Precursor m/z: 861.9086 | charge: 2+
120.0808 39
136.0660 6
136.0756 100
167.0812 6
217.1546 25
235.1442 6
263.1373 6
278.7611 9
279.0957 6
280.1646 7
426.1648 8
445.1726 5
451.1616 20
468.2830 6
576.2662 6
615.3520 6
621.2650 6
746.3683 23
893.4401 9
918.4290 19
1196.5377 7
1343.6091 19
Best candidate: YDPSIGIFGMDFYVV, 99%
PTMs: none
Chemical formula: C83H115N15O23S
Calculated mass: 1721.8011 Da
Mass error: +0.9 ppm
Bond coverage: 7 of 14
Measured neutral mass: 1721.803 Da
Cleavage: one end was not made by the enzyme
Order not shown by the fragments: Y1-D2, P3-I5, G6-I7, G9-D11
Fragment annotation:
- y2+, 217.1546
- b2+, 279.0957
- b5+, 576.2662
- b7+, 746.3683
- b8+, 893.4401
- b11+, 1196.5377
- b12+, 1343.6091
- b4-H2O+, 445.1726
- internal-YV-CO, 235.1442
- internal-YV, 263.1373
- internal-DFY, 426.1648
- internal-FGMD, 451.1616
- internal-PSIGI, 468.2830
- internal-PSIGIF, 615.3520
- immonium F, 120.0808
- immonium Y, 136.0756

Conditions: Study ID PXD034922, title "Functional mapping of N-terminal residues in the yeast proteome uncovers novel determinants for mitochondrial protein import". Material from Saccharomyces cerevisiae was analysed. Sample conditions: strain: BY4741; material: cells; genotype: ARD1-protein A tagged; treatment: bait Ard1p (NatA); extract: IgG affinity purification of translating ribosomes (sel-TRAP). Peptides were produced with trypsin as the protease. Acquisition: HCD on Q Exactive.